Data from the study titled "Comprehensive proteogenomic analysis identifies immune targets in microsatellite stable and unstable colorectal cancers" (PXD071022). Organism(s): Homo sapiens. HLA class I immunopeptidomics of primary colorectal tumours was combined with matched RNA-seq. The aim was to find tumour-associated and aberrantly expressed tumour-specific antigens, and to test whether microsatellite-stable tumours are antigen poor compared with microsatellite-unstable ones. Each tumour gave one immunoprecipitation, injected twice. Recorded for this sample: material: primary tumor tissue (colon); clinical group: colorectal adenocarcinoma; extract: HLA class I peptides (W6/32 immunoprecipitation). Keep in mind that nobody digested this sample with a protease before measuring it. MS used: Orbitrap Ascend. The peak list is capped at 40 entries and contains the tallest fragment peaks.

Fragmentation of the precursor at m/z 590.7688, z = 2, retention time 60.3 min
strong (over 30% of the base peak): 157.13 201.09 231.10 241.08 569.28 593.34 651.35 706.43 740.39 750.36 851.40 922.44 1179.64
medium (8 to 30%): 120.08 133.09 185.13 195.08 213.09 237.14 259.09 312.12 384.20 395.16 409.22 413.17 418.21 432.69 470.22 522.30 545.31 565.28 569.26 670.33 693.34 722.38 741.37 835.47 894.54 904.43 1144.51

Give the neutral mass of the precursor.
1179.523 Da = 2 × (m/z − 1.00728).

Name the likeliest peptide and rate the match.
1. EEATGQFHVY (secure)

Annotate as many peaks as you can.
120.08 -> immonium F, 201.09 -> EA internal, 231.10 -> a2, 237.14 -> HV internal, 241.08 -> b2-H2O, 259.09 -> b2, 312.12 -> b3-H2O, 384.20 -> FHV internal, 413.17 -> b4-H2O, 418.21 -> y3, 470.22 -> GQFH internal, 565.28 -> y4, 693.34 -> y5, 750.36 -> y6, 851.40 -> y7, 904.43 -> y8-H2O, 922.44 -> y8